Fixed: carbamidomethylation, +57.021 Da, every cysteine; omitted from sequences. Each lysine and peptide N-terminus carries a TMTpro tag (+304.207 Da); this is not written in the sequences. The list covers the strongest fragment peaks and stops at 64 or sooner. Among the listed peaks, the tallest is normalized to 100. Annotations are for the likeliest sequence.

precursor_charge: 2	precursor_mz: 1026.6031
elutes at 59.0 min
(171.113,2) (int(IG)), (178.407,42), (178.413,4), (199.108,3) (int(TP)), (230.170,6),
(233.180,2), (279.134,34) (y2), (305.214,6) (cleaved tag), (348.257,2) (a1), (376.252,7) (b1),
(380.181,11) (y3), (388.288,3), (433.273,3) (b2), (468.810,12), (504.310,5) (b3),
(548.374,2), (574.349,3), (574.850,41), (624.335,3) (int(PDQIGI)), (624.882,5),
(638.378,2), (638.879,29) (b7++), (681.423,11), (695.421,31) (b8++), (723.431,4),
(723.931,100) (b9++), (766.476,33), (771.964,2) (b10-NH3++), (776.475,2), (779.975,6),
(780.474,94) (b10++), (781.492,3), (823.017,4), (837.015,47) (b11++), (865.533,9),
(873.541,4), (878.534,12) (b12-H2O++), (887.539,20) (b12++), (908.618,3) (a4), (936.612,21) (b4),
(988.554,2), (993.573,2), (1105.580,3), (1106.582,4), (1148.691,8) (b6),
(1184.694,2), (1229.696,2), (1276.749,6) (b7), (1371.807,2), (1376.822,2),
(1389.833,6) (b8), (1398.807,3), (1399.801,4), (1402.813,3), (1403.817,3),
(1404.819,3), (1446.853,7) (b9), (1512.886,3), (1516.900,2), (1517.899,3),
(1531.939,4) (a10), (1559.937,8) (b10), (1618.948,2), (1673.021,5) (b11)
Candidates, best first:
#1 AGAKPDQIGIITPY (confidence 0.99)
PTMs: only the fixed ones; Matched intensity: 66%; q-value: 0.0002; Organism: Homo sapiens

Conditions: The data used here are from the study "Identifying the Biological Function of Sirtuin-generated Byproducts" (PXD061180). The material is from Homo sapiens. Conditions of this sample: strain: HCT116; material: cell lysate; extract: soluble fraction after 48-58 °C heat gradient; multiplexed treatments: water control, O-acetyl-ADP-ribose, ADP-ribose, nicotinamide, NAD, AMP (1 mM each). Digestion: trypsin. The instrument was Orbitrap Fusion Lumos, and the fragmentation method was HCD.